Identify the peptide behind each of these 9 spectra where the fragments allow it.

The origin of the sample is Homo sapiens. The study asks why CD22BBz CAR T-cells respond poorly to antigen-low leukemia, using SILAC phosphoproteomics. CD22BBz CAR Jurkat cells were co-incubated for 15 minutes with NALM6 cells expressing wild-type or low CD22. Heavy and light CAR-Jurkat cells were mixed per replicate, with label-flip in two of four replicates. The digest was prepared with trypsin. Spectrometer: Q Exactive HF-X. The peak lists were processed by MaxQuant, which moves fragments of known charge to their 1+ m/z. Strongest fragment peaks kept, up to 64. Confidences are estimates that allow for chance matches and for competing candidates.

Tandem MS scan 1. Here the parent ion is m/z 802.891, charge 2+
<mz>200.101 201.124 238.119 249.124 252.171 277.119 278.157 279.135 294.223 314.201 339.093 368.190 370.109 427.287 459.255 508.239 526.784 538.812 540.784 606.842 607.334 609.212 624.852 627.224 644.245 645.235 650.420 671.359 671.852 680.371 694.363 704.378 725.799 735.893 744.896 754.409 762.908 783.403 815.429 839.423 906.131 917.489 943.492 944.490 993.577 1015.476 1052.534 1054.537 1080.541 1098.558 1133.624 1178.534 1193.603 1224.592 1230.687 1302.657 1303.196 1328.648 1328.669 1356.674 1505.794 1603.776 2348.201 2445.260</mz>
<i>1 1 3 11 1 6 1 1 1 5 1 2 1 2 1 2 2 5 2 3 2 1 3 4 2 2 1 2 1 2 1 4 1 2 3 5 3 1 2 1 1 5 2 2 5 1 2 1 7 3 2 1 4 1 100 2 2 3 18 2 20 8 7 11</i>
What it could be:
* FEPGT(ph)QR(+6)FELYK(+4) (99%)
Modifications: phosphorylation on T5, a heavy SILAC label on R7 and a SILAC label on K12
Elemental formula: C65[13C]6H100[2H]4N17O23P
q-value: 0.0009
Protein's organism: Homo sapiens
Order not shown by the fragments: F1-E2, P3-T5, Q6-E9, Y11-K12
Marked peaks:
a2: 249.124
b2: 277.119
y2: 314.201
y3: 427.287
y8-H3PO4 2+: 538.812
y11-H3PO4 2+: 680.371
y7: 993.577
y9-H3PO4: 1133.624
b10-H3PO4: 1193.603
y10-H3PO4: 1230.687
y10: 1328.669
b11-H3PO4: 1356.674

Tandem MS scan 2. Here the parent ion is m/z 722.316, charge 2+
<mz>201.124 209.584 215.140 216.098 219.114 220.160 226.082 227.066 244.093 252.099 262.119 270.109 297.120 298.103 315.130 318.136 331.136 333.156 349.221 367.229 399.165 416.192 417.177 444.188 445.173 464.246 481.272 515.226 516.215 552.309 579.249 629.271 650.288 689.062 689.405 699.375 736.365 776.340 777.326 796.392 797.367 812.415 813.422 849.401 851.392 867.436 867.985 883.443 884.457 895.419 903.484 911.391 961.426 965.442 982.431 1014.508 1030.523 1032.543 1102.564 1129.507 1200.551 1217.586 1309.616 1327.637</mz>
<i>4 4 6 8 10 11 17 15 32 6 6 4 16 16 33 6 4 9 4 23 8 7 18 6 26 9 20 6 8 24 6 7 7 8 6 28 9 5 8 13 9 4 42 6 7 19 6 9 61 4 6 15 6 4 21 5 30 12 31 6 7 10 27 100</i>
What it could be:
* QDAFANFANFS(ph)K(+4) (99%)
Modifications: phosphorylation on S11 and a SILAC label on K12
Elemental formula: C62H83[2H]4N16O22P
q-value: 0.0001
Protein's organism: Homo sapiens
Order not shown by the fragments: Q1-D2, N9-F10, S11-K12
Marked peaks:
a2: 216.098
internal-AF: 219.114
y2-H3PO4: 220.160
b2-H2O: 226.082
b2-NH3: 227.066
b2: 244.093
internal-NF: 262.119
b3-H2O: 297.120
b3-NH3: 298.103
b3: 315.130
y2: 318.136
internal-FAN: 333.156
y3-H3PO4: 367.229
b4-H2O: 444.188
b4-NH3: 445.173
y4-H3PO4: 481.272
b5-H2O: 515.226
b5-NH3: 516.215
y5-H3PO4: 552.309
y4: 579.249
b6-H2O: 629.271
y5: 650.288
y6-H3PO4: 699.375
b7-H2O: 776.340
b7-NH3: 777.326
y6: 797.367
y7-H3PO4: 813.422
y8-H3PO4: 884.457
y7: 911.391
b9-H2O: 961.426
y8: 982.431
y10-H3PO4: 1102.564
y9: 1129.507
y10: 1200.551
y11-H3PO4: 1217.586

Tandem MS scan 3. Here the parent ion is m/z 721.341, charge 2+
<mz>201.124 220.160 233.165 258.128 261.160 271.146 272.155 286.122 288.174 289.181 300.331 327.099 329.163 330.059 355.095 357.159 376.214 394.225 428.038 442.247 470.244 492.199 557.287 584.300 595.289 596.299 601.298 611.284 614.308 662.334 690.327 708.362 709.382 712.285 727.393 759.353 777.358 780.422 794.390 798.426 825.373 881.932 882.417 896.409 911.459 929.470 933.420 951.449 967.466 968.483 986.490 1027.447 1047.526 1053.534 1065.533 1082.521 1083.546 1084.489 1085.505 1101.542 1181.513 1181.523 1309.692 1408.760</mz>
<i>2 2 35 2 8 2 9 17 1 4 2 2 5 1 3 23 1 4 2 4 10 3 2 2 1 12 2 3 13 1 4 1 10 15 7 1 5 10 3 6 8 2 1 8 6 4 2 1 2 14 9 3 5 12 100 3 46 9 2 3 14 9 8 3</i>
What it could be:
* FLPGMAIGYSSS(ph)K(+4) (50%)
* FLPGMAIGYS(ph)SSK(+4) (25%)
* FLPGMAIGYSS(ph)SK(+4) (25%)
The fragments leave the site open.
Protein's organism: Homo sapiens
Marked peaks for the first candidate:
y2-H3PO4: 220.160
a2: 233.165
b2: 261.160
internal-PGM: 286.122
internal-PGMA: 357.159
y4-H3PO4: 394.225
internal-PGMAI: 470.244
y4: 492.199
y5-H3PO4: 557.287
y6-H3PO4: 614.308
y6: 712.285
y7-H3PO4: 727.393
y8-H3PO4: 798.426
y7: 825.373
y8: 896.409
y9-H3PO4: 929.470
y10-H3PO4: 986.490
y9: 1027.447
y11-H3PO4: 1083.546
y11: 1181.523

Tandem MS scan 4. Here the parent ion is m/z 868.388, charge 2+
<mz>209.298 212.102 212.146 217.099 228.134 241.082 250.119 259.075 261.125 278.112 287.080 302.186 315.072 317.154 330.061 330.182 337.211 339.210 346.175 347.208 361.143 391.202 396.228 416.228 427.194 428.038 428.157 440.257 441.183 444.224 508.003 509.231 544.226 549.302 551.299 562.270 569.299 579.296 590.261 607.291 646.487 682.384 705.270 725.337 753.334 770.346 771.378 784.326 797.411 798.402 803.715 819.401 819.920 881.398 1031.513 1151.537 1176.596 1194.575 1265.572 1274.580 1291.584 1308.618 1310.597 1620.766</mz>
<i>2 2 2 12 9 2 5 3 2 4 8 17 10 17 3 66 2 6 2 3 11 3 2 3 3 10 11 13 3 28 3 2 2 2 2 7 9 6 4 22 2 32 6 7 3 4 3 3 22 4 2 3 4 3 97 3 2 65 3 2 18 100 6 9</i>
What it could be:
* S(ph)FLNYYADLETSAR(+6) (99%)
Modifications: phosphorylation on S1 and a heavy SILAC label on R14
Elemental formula: C68[13C]6H109N18O28P
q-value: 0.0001
Protein's organism: Homo sapiens
Order not shown by the fragments: S1-F2, Y6-A7, S12-R14
Marked peaks:
b2-H3PO4: 217.099
internal-LN: 228.134
internal-NY-CO: 250.119
internal-NY: 278.112
a2: 287.080
b2: 315.072
b3-H3PO4: 330.182
y3: 339.210
b3: 428.157
y4: 440.257
b4-H3PO4: 444.224
y5: 569.299
b5-H3PO4: 607.291
y6: 682.384
b5: 705.270
b6-H3PO4: 770.346
y7: 797.411
precursor-H3PO4 2+: 819.401
y9: 1031.513
y10: 1194.575
y11-NH3: 1291.584
y11: 1308.618

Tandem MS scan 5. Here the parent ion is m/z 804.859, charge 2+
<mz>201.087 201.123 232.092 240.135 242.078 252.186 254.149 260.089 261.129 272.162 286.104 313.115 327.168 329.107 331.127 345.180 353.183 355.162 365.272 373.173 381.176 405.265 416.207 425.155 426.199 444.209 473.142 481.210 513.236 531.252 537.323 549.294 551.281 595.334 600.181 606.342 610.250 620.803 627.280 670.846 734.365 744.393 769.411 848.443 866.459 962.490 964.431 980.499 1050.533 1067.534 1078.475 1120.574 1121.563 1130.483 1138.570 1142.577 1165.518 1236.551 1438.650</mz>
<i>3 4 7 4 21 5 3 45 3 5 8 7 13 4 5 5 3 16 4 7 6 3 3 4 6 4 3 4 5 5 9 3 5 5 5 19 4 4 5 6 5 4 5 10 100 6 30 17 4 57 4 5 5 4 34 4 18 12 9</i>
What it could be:
* DGSLASNPYS(ph)GDLTK(+4) (99%)
Modifications: phosphorylation on S10 and a SILAC label on K15
Elemental formula: C64H98[2H]4N17O29P
Protein's organism: Homo sapiens
Order not shown by the fragments: D1-S3, P8-S10, G11-D12, T14-K15
Marked peaks:
internal-SL: 201.123
a3: 232.092
b3-H2O: 242.078
y2: 252.186
internal-SLA-H2O: 254.149
b3: 260.089
internal-SLA: 272.162
a4: 345.180
b4-H2O: 355.162
y3: 365.272
b4: 373.173
b5-H2O: 426.199
b5: 444.209
b6-H2O: 513.236
y5: 537.323
y6-H3PO4: 606.342
b7-H2O: 627.280
y7-H3PO4: 769.411
y8-H3PO4: 866.459
y8: 964.431
y9-H3PO4: 980.499
y10-H3PO4: 1067.534
y9: 1078.475
y11-H3PO4: 1138.570
y10: 1165.518
y11: 1236.551

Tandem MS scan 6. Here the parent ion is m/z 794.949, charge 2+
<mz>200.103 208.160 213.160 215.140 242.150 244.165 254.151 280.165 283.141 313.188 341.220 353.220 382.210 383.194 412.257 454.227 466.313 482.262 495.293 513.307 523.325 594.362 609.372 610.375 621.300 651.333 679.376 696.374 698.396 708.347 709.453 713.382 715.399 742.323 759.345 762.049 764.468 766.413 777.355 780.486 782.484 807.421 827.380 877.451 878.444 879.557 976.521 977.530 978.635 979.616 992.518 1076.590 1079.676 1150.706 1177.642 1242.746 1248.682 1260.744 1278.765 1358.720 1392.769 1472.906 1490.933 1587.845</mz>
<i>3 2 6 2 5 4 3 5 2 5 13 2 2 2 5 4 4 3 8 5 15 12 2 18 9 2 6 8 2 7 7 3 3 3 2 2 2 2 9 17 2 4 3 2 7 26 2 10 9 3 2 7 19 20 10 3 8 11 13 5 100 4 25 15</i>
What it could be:
* VLQATVVAVGSGS(ph)K(+4)GK(+4) (65%)
* VLQATVVAVGS(ph)GSK(+4)GK(+4) (35%)
The fragments leave the site open.
Protein's organism: Homo sapiens
Marked peaks for the first candidate:
internal-QA: 200.103
y2: 208.160
b2: 213.160
internal-LQ: 242.150
internal-LQA: 313.188
b3: 341.220
b4: 412.257
b5-H2O: 495.293
b5: 513.307
b6-H2O: 594.362
y7-H3PO4: 610.375
y6: 651.333
y7: 708.347
y8-H3PO4: 709.453
b8-H2O: 764.468
y9-H3PO4: 780.486
b8: 782.484
y8: 807.421
y10-H3PO4: 879.557
y10: 977.530
y11: 1076.590
y12-H3PO4: 1079.676
y13-H3PO4: 1150.706
y12: 1177.642
y13: 1248.682
y14-H3PO4: 1278.765
y14-H2O: 1358.720

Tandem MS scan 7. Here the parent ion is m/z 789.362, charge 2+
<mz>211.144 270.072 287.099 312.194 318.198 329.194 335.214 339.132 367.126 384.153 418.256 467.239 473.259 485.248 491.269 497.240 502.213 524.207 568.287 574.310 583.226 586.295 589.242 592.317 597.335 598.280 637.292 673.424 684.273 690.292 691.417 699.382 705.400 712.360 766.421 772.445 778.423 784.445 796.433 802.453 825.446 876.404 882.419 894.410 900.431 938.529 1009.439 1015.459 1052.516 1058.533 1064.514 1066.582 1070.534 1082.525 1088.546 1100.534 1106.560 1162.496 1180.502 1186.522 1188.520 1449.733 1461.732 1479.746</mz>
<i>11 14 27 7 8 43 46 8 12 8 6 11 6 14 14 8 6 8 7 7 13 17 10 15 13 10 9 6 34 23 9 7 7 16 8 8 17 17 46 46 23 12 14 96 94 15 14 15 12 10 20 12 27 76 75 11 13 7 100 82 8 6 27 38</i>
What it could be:
* S(ph)SQEQLLDAAHHR(+6) (80%)
* SS(ph)QEQLLDAAHHR(+6) (5%)
The fragments leave the site open.
Protein's organism: Homo sapiens
Marked peaks for the first candidate:
y2: 318.198
y5: 597.335
b12-H2O 2+: 690.292
y6: 712.360
y7: 825.446
y8: 938.529
y9: 1066.582

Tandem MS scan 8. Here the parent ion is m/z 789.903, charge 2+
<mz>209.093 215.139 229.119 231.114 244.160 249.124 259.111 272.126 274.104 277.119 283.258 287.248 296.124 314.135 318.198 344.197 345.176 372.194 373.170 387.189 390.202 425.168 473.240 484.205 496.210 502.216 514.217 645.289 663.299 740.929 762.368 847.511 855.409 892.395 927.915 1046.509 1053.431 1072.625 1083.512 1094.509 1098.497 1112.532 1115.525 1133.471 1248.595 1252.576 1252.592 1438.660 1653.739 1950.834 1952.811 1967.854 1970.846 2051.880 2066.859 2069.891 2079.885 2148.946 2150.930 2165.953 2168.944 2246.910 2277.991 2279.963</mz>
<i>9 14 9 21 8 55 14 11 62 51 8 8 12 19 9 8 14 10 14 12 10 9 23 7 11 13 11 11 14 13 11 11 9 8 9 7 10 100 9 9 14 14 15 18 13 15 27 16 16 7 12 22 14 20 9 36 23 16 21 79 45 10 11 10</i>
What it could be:
* VT(ph)PEPGAGPTQGLLR(+6) (30%)
Marked peaks:
precursor-H3PO4 2+: 740.929
y8: 847.511
y11: 1072.625

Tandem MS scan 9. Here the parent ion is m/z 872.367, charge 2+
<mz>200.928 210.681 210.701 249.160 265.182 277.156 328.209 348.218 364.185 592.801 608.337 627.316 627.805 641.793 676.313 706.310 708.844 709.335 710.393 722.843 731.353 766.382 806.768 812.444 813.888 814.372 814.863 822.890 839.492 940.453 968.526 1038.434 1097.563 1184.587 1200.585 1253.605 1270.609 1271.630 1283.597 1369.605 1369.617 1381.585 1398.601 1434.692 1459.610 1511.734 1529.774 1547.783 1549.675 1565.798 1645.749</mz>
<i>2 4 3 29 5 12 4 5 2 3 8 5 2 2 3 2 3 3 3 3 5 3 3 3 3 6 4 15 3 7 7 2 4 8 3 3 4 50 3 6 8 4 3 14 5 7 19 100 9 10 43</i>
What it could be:
* LYSS(ph)EESR(+6)PYT(ph)NK(+4) (45%)
* LYSSEES(ph)R(+6)PYT(ph)NK(+4) (20%)
The fragments leave the site open.
Marked peaks for the first candidate:
a2: 249.160
y2: 265.182
b2: 277.156
y3-H3PO4: 348.218
b3: 364.185
y5-H3PO4: 608.337
y10-H3PO4 2+: 641.793
y5: 706.310
b8-H3PO4: 940.453
b8: 1038.434
b10-H3PO4: 1200.585
y11-H3PO4: 1369.605
b11-H3PO4: 1381.585